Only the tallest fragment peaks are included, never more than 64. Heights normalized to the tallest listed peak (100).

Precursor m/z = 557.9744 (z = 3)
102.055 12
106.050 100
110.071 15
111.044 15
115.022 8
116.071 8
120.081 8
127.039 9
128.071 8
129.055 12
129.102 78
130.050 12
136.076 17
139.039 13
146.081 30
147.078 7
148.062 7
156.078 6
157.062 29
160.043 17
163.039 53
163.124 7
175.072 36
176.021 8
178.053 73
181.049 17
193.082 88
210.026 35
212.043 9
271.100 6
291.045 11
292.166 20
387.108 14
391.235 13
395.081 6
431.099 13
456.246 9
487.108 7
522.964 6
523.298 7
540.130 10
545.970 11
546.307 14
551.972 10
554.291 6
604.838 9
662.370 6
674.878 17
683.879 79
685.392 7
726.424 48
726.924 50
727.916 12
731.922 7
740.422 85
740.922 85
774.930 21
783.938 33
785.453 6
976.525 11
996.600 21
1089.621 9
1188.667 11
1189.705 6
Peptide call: YKVLKQVHPDTGISS 0.98
Modified residues: none; Elemental formula: C75H122N20O23; Explained intensity: 46%; Bond coverage: 7 of 14; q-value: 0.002; Measured neutral mass: 1670.901 Da; Residues the ladder does not order: Y1-K2, L4-H8, P9-D10, T11-G12
Assigned peaks:
  106.050 y1
  193.082 y2
  740.422 b13 2+
  740.922 b13 2+ iso1
  683.879 b12 2+
  175.072 y2-H2O
  783.938 b14 2+
  996.600 b8
  774.930 b14-H2O 2+
  292.166 b2
  136.076 imm. Y
  674.878 b12-H2O 2+
  110.071 imm. H
  391.235 b3
  551.972 prec-H2O 3+
  604.838 b10 2+

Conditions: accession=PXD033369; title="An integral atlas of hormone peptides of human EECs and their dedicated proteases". Organism(s): Homo sapiens. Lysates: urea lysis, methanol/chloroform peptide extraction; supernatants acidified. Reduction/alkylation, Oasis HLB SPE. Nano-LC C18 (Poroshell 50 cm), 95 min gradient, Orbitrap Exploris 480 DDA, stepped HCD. Sample conditions: genotype: CPE knockout. Enzyme field: none; sample not digested. Mass spectrometer: Orbitrap Exploris 480.